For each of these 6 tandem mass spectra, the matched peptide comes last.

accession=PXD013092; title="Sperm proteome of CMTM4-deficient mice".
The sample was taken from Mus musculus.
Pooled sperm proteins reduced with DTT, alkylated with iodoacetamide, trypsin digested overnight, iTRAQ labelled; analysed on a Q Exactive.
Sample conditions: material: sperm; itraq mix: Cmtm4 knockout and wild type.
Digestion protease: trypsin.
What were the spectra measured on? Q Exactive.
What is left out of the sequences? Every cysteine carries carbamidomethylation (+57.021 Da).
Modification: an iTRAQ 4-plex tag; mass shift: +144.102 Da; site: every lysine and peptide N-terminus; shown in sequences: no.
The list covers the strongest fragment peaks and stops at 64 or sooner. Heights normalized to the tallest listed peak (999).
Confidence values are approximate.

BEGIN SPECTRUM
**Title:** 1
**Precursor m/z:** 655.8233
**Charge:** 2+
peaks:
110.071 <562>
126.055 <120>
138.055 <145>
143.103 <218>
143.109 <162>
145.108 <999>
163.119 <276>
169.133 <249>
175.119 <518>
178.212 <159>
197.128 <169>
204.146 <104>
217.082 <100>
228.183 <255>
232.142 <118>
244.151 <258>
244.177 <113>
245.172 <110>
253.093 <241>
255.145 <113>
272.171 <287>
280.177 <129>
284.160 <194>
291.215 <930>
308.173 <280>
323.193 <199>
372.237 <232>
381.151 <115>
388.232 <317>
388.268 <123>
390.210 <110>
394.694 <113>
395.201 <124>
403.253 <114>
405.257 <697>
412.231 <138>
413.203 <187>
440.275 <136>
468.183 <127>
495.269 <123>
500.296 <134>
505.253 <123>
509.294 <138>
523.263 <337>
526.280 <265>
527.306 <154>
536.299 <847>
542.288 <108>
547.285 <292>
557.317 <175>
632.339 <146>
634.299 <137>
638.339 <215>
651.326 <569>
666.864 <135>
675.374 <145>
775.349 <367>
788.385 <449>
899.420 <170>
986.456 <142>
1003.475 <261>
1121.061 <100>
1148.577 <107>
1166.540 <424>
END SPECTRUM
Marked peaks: 110.071 = immonium H; 145.108 = cleaved tag; 253.093 = internal HD; 280.177 = a1; 291.215 = y1; 308.173 = b1; 381.151 = internal QHD; 388.232 = y2-NH3; 394.694 = y5++; 395.201 = b2; 405.257 = y2; 468.183 = internal SQHD; 495.269 = a3; 505.253 = b3-H2O; 523.263 = b3; 536.299 = y3; 634.299 = y4-NH3; 651.326 = y4; 775.349 = b5; 788.385 = y5; 899.420 = y6-NH3; 986.456 = y7-NH3; 1003.475 = y7
Top hit: YSQHDMNK (very high)
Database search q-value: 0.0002 | Observed mass: 1309.632 Da | Stretches of unproven order: none

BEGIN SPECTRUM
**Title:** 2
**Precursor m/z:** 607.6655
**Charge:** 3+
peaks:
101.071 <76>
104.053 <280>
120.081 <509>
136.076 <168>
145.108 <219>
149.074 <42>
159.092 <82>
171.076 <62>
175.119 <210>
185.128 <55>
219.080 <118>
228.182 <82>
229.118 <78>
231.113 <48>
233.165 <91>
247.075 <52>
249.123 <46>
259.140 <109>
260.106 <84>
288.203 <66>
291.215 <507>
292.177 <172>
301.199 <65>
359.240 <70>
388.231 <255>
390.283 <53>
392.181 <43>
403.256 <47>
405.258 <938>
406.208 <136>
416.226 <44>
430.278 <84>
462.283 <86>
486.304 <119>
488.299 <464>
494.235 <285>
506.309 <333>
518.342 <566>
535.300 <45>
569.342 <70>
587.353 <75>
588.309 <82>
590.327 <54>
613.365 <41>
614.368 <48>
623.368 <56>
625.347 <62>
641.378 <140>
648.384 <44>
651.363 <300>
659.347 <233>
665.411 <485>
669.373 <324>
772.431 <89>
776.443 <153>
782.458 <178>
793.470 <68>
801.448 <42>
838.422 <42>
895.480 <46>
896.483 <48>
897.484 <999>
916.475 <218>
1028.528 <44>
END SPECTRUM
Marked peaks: 101.071 = immonium Q; 104.053 = immonium M; 120.081 = immonium F; 136.076 = immonium Y; 145.108 = cleaved tag; 219.080 = internal DM-CO; 229.118 = internal LD; 247.075 = internal DM; 260.106 = internal MQ; 291.215 = y1; 292.177 = b1; 388.231 = y2-NH3; 392.181 = internal YLD; 405.258 = b2; 488.299 = b3-H2O; 506.309 = b3; 518.342 = y3; 641.378 = a4; 648.384 = y4-NH3; 651.363 = b4-H2O; 665.411 = y4; 669.373 = b4; 776.443 = y5-NH3; 782.458 = b5; 793.470 = y5; 897.484 = b6; 1028.528 = b7
Top hit: FLTYLDMQFLNK (very high)
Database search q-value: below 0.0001 | Observed mass: 1819.975 Da | Stretches of unproven order: L10-N11

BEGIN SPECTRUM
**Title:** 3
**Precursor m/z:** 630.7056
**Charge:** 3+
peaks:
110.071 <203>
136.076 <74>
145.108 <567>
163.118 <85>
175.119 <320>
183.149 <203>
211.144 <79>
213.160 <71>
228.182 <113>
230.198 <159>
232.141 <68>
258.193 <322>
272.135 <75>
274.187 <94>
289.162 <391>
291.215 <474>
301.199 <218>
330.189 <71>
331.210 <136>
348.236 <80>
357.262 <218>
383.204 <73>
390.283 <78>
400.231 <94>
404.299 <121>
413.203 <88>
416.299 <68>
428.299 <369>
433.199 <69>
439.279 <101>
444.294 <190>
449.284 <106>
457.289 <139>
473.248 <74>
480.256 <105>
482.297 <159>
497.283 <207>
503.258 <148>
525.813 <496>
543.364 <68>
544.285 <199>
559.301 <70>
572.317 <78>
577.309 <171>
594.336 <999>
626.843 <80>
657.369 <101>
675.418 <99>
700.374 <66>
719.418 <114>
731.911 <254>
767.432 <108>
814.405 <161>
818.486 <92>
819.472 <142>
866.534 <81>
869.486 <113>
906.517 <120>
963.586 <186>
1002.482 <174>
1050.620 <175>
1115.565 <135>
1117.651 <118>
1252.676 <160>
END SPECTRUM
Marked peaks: 145.108 = cleaved tag; 175.119 = y1; 183.149 = internal PI-CO; 211.144 = internal PI; 230.198 = a1; 258.193 = b1; 289.162 = y5-NH3++; 357.262 = b2; 383.204 = y3-NH3; 400.231 = y3; 413.203 = internal PISD; 428.299 = b3; 439.279 = internal SPK-H2O; 457.289 = internal SPK; 480.256 = y4-NH3; 482.297 = y7++; 497.283 = y4; 525.813 = y8++; 572.317 = internal DSPK; 577.309 = y5-NH3; 594.336 = y5; 626.843 = y10++; 731.911 = y12++; 767.432 = y13++; 866.534 = y6; 963.586 = y7; 1050.620 = y8; 1252.676 = y10
Top hit: IVAPISDSPKPPPQR (very high)
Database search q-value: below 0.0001 | Observed mass: 1889.095 Da | Stretches of unproven order: P4-I5, S6-D7, P13-Q14

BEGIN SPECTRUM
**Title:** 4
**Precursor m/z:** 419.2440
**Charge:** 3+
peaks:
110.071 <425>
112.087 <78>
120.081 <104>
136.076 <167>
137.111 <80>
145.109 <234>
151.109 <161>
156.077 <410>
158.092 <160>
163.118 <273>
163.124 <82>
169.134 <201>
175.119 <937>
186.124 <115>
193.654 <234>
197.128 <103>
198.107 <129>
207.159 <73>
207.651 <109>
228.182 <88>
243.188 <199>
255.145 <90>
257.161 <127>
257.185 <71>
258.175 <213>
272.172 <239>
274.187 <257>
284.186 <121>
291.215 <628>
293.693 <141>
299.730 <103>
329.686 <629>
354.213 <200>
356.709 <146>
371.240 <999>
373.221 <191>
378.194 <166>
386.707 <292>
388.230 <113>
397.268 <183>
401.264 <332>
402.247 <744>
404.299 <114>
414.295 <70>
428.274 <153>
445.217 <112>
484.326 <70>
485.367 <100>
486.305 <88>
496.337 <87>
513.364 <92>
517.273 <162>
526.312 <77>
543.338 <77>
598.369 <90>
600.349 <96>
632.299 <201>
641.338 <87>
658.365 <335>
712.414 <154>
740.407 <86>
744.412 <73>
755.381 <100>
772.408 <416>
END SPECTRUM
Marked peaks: 112.087 = immonium R-NH3; 145.109 = cleaved tag; 151.109 = b1++; 158.092 = y1-NH3; 169.134 = internal PV-CO; 175.119 = y1; 186.124 = y3++; 197.128 = internal PV; 207.651 = b2++; 257.161 = y2-NH3; 272.172 = b3++; 274.187 = y2; 329.686 = b4++; 354.213 = y3-NH3; 371.240 = y3; 378.194 = b5-NH3++; 386.707 = b5++; 397.268 = b2-NH3; 414.295 = b2; 484.326 = y4; 526.312 = b3-NH3; 543.338 = b3; 598.369 = y5; 641.338 = b4-NH3; 658.365 = b4; 744.412 = a5; 755.381 = b5-NH3; 772.408 = b5
Top hit: RLEDNLPVR (very high)
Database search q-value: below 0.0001 | Observed mass: 1254.710 Da | Stretches of unproven order: none

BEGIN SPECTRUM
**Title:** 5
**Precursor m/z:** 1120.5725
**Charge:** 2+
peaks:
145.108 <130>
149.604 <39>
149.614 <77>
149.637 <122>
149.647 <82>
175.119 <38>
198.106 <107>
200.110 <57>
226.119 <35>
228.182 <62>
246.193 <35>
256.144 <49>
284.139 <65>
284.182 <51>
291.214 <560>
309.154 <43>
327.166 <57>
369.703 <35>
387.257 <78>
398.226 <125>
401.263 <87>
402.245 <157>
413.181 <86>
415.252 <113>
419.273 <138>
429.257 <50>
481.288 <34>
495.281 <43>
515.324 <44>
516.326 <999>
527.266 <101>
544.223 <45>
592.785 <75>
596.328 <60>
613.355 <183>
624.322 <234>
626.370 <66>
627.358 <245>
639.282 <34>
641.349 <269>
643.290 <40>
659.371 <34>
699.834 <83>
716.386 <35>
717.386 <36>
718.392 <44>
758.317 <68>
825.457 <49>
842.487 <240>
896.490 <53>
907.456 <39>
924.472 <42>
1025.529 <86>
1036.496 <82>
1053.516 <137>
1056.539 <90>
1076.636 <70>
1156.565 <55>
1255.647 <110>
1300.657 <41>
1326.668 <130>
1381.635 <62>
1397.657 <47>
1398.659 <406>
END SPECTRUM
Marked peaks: 145.108 = cleaved tag; 226.119 = internal QP; 256.144 = internal PW-CO; 284.139 = internal PW; 291.214 = y1; 309.154 = internal PTQ-H2O; 327.166 = internal PTQ; 387.257 = a2; 398.226 = b2-NH3; 401.263 = y2-H2O; 402.245 = y2-NH3; 413.181 = internal EPW; 415.252 = b2; 419.273 = y2; 495.281 = b3-NH3; 516.326 = y3; 544.223 = internal PWEM; 592.785 = b8++; 613.355 = a4; 624.322 = b4-NH3; 626.370 = y4-H2O; 627.358 = y4-NH3; 641.349 = b4; 643.290 = internal PWEMV; 699.834 = b10++; 758.317 = internal PWEMVD; 825.457 = y6-NH3; 842.487 = y6; 896.490 = a6; 907.456 = b6-NH3; 924.472 = b6; 1025.529 = a7; 1036.496 = b7-NH3; 1053.516 = b7; 1381.635 = b10-NH3; 1398.659 = b10
Top hit: RNPEPWEMVDPTQPQK (very high)
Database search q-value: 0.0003 | Observed mass: 2239.130 Da | Stretches of unproven order: R1-N2, P3-E4, P5-W6, V9-D10, P11-Q13

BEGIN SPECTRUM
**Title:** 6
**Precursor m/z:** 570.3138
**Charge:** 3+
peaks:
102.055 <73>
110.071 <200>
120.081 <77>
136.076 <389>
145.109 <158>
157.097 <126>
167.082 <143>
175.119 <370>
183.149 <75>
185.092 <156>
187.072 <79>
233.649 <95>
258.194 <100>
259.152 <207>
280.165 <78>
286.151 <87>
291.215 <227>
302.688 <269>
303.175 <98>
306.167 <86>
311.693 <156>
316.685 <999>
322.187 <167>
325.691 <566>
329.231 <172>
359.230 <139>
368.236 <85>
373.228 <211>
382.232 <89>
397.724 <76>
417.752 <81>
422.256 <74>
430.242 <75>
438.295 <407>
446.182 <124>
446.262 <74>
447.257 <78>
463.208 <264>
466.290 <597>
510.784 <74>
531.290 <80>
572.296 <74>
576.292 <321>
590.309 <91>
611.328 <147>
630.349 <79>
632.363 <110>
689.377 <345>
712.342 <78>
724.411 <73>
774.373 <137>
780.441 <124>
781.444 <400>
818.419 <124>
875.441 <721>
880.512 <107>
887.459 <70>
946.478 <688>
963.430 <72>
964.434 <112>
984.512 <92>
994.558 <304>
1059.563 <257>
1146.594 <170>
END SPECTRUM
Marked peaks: 102.055 = immonium E; 110.071 = immonium H; 145.109 = cleaved tag; 157.097 = internal PS-CO; 167.082 = internal PS-H2O; 175.119 = y1; 185.092 = internal PS; 187.072 = internal GE; 233.649 = b3++; 258.194 = b1; 286.151 = y2-NH3; 303.175 = y2; 316.685 = b5-H2O++; 325.691 = b5++; 329.231 = b2; 373.228 = b6-H2O++; 382.232 = b6++; 417.752 = b7++; 438.295 = a3; 446.182 = y3-NH3; 446.262 = b8++; 463.208 = y3; 466.290 = b3; 510.784 = b9++; 576.292 = y4; 632.363 = b5-H2O; 689.377 = y5; 818.419 = y6; 875.441 = y7; 946.478 = y8; 1059.563 = y9; 1146.594 = y10
Top hit: LAHPSLAGELLCQR (very high)
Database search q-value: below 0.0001 | Observed mass: 1707.920 Da | Stretches of unproven order: none